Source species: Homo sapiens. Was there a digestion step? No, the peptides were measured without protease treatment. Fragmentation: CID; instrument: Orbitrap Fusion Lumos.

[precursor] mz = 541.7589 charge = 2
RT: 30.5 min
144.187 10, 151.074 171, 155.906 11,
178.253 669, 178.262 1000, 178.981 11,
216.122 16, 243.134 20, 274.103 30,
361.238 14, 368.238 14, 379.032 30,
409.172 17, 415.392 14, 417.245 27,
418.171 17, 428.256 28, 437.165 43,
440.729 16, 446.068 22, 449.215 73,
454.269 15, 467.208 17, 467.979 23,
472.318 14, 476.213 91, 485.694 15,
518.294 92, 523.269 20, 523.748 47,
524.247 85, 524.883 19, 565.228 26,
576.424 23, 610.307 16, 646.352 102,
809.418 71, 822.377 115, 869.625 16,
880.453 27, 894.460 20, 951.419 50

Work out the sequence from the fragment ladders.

Precursor (2+) at m/z 541.7589: neutral mass 1081.503 Da.

The y series is read from the C-terminus and starts from water plus a proton (19.018):
y? 417.245: +398.227 = residues left unassigned
y? 518.294: +101.049 = T
y? 646.352: +128.058 = Q
y? 809.418: +163.066 = Y
y? 880.453: +71.035 = A
MH+ minus the last y ion: 202.06 = a gap that fits D + S (order open)

Take a proton (1.007) as the start and read the b series from the N-terminus:
b? 274.103: +273.096 = a gap that fits S + W (order open)
b? 437.165: +163.062 = Y
b? 565.228: +128.063 = Q
b? 822.377: +257.149 = a gap that fits E + K, or R + T (order open)
b? 951.419: +129.042 = E
Delta (MH+ - H2O - last b): 113.08 = L/I

Joining the ladders at b 822.377 and y 417.245: 156.10 = R

So far the sequence reads [202.06 Da]AYQTREL, with masses in place of the unread parts. Each L may be isoleucine.

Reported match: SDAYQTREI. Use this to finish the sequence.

Gap 202.06 -> SD (202.059)
Whole peptide: calculated 1081.504 Da, measured 1081.503.

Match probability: 99%
Matched peaks: {"417.245": "y3", "518.294": "y4", "646.352": "y5", "809.418": "y6", "880.453": "y7", "440.729": "y7^2", "274.103": "b3", "437.165": "b4", "565.228": "b5", "822.377": "b7", "951.419": "b8", "476.213": "b8^2", "243.134": "y2-H2O", "467.208": "b8-H2O^2", "409.172": "a4"}